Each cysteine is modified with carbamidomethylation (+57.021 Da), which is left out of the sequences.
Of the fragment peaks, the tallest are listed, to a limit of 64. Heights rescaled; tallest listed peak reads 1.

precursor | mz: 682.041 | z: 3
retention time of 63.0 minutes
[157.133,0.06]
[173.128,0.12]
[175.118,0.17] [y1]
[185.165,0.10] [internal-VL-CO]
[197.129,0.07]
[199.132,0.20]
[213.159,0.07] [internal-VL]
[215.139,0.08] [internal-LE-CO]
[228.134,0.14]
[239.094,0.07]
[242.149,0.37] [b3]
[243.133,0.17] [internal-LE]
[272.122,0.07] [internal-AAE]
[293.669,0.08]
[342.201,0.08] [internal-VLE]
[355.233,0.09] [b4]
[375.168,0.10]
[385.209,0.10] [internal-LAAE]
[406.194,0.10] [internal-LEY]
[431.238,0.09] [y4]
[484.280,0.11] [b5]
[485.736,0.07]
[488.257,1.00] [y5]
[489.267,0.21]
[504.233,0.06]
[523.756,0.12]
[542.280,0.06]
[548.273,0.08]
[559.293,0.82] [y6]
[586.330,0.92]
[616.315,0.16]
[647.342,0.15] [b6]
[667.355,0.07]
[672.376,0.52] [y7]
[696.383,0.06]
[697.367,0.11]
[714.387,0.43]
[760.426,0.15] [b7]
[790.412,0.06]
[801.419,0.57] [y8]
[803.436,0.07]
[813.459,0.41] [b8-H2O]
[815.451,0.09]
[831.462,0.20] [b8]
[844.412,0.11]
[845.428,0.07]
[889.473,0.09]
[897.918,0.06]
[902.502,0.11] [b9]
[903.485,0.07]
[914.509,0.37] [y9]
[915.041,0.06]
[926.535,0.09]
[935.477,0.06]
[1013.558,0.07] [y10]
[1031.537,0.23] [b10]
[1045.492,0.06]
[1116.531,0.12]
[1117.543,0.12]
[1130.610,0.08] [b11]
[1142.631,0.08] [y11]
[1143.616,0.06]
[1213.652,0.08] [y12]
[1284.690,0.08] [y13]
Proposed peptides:
1. AAVLEYLAAEVLELAGNAAR | secure
Modified residues: none; Chemical formula: C91H150N24O29; Intensity explained: 60%; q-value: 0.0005; Neutral mass: 2043.101 Da; Peptide ends: one end was not made by the enzyme; Order not shown by the fragments: A1-V3, N17-A19

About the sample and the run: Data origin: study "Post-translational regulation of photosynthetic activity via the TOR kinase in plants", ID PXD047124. Sample source (organism): Nicotiana benthamiana. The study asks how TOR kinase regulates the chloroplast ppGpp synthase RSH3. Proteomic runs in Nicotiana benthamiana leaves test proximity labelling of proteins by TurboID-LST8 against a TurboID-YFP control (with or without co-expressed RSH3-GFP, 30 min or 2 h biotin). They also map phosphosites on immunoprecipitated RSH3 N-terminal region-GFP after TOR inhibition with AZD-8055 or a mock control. Sample details: material: leaf. Cleaved with trypsin. The measurements used Q Exactive as the mass spectrometer and HCD for fragmentation.